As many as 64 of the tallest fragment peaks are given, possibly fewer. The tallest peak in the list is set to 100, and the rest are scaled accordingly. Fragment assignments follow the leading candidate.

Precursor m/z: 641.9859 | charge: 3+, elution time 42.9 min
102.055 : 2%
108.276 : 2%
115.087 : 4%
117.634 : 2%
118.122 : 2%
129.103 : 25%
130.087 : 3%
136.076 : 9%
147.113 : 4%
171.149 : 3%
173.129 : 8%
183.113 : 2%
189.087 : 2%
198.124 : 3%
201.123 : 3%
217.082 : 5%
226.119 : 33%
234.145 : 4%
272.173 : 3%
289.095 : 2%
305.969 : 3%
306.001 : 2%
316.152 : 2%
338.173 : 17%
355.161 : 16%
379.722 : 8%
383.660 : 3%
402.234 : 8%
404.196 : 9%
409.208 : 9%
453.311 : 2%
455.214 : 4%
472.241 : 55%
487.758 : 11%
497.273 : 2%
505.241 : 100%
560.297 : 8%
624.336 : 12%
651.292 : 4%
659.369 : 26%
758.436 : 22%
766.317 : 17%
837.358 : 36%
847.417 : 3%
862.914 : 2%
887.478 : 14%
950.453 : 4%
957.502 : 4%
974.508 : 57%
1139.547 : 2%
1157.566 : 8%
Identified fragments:
147.113 → y1 +K
404.196 → y3 +PC[Carbamidomethyl]
560.297 → y4 +R
659.369 → y5 +V
758.436 → y6 +V
379.722 → y6++
887.478 → y7 +E
974.508 → y8 +S
487.758 → y8++
862.914 → y14++
651.292 → b5
766.317 → b6 +D
383.660 → b6++
837.358 → b7 +A
129.103 → y1-H2O
130.087 → y1-NH3
183.113 → b2-NH3
173.129 → internal IS-CO
189.087 → internal SE-CO
201.123 → internal IS
217.082 → internal SE
289.095 → internal C[Carbamidomethyl]Q
316.152 → internal SEV
102.055 → imm(E)
136.076 → imm(Y)
Putative peptide: KAC[Carbamidomethyl]QYDAISEVVRPC[Carbamidomethyl]K
Match probability: 0.99
Formula: C81H134N24O26S2
Precursor mass error: +0.8 ppm
Species: Clostridioides difficile
Order taken from the database: K1-A2, C3-Y5, P14-C15

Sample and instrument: This one is from Clostridioides difficile 630. Experimental condition: strain: 630; material: spores; extract: total spore proteins, urea 8 M. Peptides were produced with trypsin as the protease. Which instrument and fragmentation? Q Exactive HF and HCD.